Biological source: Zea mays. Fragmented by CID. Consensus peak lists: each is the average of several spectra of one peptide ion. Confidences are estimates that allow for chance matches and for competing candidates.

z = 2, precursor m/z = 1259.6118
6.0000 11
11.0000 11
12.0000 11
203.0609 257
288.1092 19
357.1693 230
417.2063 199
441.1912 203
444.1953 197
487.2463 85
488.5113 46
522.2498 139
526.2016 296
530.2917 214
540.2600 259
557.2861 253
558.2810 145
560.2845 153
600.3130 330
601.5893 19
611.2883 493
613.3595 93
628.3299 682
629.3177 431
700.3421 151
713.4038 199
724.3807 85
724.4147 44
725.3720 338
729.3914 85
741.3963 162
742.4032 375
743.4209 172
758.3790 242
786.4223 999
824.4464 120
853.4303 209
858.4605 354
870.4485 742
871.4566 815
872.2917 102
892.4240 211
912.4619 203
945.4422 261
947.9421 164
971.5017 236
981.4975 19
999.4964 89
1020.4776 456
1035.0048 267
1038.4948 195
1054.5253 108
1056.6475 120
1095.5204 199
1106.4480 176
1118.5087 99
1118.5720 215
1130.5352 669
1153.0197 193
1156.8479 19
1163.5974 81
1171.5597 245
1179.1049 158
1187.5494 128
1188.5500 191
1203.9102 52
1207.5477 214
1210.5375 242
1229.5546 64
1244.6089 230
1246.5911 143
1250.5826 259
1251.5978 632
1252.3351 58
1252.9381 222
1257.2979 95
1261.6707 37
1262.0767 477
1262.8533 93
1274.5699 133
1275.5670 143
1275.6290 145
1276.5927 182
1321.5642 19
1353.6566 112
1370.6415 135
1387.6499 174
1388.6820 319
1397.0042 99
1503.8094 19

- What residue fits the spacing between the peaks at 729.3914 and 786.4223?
  Taking the difference yields 57.0309, in agreement with glycine (G), residue mass 57.0215.

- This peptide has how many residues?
  24 residues in total.

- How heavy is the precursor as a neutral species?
  The expression (m/z − 1.00728) × 2 evaluates to 2517.209 Da.

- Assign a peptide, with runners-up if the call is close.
  LSENIALEEMGSIC[Carbamidomethyl]NAGVGDLTPK (99%)

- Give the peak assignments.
  internal ENI = 357.1693 | b4 = 444.1953 | b5-NH3 = 540.2600 | b5 = 557.2861 | b5 iso1 = 558.2810 | b6-NH3 = 611.2883 | b6 = 628.3299 | a7 = 713.4038 | b7-NH3 = 724.3807 | y7 = 729.3914 | b7 = 741.3963 | y8 = 786.4223 | b8-NH3 = 853.4303 | b8 = 870.4485 | b8 iso1 = 871.4566 | y10 = 971.5017 | y19++ = 981.4975 | b9 = 999.4964 | b10 = 1130.5352 | b11 = 1187.5494 | y12 = 1244.6089 | a12 = 1246.5911 | p-H2O++ = 1250.5826 | b12 = 1274.5699 | b12 iso1 = 1275.5670 | b13-NH3 = 1370.6415 | b13 = 1387.6499 | y14 = 1388.6820

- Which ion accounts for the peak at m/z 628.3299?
  The identity of the m/z 628.3299 peak is b6: the first 6 residues (LSENIA), charge 1+.

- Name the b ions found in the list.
  b4, b5, b6, b7, b8, b9, b10, b11, b12 and b13.

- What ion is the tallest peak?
  Ion: y8. m/z: 786.4223. Corresponds to the last 8 residues (GVGDLTPK), charge 1+.

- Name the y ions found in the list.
  y7, y8, y10, y12, y14 and y19.